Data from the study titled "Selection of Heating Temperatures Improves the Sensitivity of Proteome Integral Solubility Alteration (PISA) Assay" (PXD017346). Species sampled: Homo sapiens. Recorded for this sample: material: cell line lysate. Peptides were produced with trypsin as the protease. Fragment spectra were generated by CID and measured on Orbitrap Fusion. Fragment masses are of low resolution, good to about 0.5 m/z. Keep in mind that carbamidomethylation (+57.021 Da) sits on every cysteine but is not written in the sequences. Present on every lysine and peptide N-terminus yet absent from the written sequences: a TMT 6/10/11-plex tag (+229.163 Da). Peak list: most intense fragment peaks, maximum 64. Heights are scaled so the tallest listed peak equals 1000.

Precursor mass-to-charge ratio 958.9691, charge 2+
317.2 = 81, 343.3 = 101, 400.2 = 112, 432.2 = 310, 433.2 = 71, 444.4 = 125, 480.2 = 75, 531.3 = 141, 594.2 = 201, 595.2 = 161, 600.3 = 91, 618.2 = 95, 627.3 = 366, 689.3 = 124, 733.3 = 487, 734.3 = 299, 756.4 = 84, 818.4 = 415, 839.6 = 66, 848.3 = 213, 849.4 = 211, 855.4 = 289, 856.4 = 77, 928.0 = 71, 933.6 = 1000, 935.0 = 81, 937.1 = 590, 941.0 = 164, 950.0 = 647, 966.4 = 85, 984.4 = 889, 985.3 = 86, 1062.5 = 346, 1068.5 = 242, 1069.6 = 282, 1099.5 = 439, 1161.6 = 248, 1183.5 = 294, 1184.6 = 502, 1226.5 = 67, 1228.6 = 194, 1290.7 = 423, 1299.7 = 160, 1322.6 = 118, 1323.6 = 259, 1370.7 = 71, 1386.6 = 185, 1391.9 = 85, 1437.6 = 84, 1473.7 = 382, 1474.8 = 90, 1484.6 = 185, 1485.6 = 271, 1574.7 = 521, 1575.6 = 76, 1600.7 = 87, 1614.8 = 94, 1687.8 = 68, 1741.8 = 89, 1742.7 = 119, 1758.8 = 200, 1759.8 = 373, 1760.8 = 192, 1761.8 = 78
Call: LTSSAEDEVETTYSR
Estimated probability: 0.99
PTMs: only the fixed ones; Molecular formula: C77[13C]4H130N19[15N]O33; Calculated mass: 1915.9214 Da; Explained intensity: 52%; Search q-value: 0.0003; From protein: Probable helicase with zinc finger domain (HELZ, P42694); Location: 1561-1575; Observed mass: 1915.924 Da
Annotated peaks: 627.3 [y5+], 756.4 [y6+], 855.4 [y7+], 984.4 [y8+], 1099.5 [y9+], 1228.6 [y10+], 1299.7 [y11+], 1386.6 [y12+], 1473.7 [y13+], 1574.7 [y14+], 343.3 [b1+], 444.4 [b2+], 531.3 [b3+], 689.3 [b5+], 818.4 [b6+], 933.6 [b7+], 1062.5 [b8+], 1161.6 [b9+], 1290.7 [b10+], 1742.7 [b14+], 966.4 [y8-H2O+], 600.3 [b4-H2O+], 950.0 [parent-H2O++], 856.4 [y7+ isotope], 985.3 [y8+ isotope], 1575.6 [y14+ isotope]